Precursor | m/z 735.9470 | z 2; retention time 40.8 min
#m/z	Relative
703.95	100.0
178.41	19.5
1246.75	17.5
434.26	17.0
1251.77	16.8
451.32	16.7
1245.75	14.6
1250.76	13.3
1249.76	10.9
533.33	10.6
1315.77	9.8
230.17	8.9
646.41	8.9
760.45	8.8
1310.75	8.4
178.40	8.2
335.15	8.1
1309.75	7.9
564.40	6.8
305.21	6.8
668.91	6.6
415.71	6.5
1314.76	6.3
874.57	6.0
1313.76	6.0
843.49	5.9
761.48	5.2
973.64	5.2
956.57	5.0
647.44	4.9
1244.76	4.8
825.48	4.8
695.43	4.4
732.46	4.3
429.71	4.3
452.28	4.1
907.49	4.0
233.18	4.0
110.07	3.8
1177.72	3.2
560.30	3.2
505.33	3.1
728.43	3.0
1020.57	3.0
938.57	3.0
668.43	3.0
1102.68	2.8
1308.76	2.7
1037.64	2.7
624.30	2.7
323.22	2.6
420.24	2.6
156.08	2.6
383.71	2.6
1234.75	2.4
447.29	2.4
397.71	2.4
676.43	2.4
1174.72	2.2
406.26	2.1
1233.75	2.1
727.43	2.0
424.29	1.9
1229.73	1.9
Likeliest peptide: [+304.2071]-EVLNM[+15.9949]LK[+304.2071] (firm)
Calculated mass: 1469.8773 Da
Share of listed intensity explained: 49%
Backbone bonds with an ion: 6 of 6
Observed mass: 1469.879 Da
Assignments: [(703.95, "parent-64^2"), (434.26, "b_1"), (451.32, "y_1"), (533.33, "b_2"), (646.41, "b_3"), (760.45, "b_4"), (564.40, "y_2"), (305.21, "cleaved tag"), (874.57, "y_5-64"), (843.49, "b_5-64"), (761.48, "y_4-64"), (973.64, "y_6-64"), (956.57, "b_6-64"), (647.44, "y_3-64"), (825.48, "y_4"), (732.46, "a_4"), (907.49, "b_5"), (505.33, "a_2"), (1020.57, "b_6"), (938.57, "y_5"), (1037.64, "y_6"), (406.26, "a_1"), (727.43, "parent-17^2")]

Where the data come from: Sample from Homo sapiens. The sample: strain: HCT116; material: cell lysate; extract: soluble fraction after 48-58 °C heat gradient; multiplexed treatments: water control, O-acetyl-ADP-ribose, ADP-ribose, nicotinamide, NAD, AMP (1 mM each). Proteins were subjected to digestion with trypsin. Spectra from Orbitrap Fusion Lumos, fragmentation method HCD.